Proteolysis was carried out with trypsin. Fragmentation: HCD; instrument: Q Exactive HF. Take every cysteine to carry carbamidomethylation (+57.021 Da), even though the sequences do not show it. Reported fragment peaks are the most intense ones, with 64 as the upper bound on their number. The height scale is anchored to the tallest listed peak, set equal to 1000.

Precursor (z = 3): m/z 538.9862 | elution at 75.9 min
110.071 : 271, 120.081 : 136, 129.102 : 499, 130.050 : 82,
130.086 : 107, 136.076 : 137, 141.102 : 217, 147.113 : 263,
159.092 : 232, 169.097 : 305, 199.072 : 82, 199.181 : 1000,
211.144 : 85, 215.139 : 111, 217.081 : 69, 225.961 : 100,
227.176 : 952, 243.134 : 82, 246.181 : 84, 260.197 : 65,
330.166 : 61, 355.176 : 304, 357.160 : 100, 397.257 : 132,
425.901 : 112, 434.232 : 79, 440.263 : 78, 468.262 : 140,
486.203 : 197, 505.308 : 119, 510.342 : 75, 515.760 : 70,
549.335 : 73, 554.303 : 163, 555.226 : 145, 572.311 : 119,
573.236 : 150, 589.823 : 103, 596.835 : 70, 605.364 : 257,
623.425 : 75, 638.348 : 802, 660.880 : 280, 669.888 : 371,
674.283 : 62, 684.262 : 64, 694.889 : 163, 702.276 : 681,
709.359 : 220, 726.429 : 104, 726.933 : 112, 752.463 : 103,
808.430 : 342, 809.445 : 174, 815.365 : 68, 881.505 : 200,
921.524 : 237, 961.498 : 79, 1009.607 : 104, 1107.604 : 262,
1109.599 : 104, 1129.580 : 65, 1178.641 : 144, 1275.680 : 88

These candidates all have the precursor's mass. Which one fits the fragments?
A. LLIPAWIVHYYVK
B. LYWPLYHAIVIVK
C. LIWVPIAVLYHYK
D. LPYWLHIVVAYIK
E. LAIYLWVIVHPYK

Option A: LLIPAWIVHYYVK. Looking at matched b and y ions, we get 14 for A, 3 for B, 3 for C, 3 for D and 1 for E.

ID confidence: firm
Marked peaks:
199.181,a2
227.176,b2
638.348,y10++
129.102,y1-H2O
808.430,y6
169.097,internal-PA
355.176,internal-PAW
110.071,imm. H
147.113,y1
1107.604,y8
921.524,y7
159.092,imm. W
709.359,y5
141.102,internal-PA-CO
554.303,y8++
694.889,y11++
1178.641,y9
468.262,internal-IPAW
136.076,imm. Y
572.311,y4
425.901,y10+++
130.086,y1-NH3
589.823,y9++
1275.680,y10
211.144,internal-IP
246.181,y2
Likely also present: MNLESEIESLKEELIHLK/4 at m/z 539.54, with y2 260.197, y3 397.257, y4 510.342, y5 623.425, y6 752.463, y7 881.505, y8 1009.607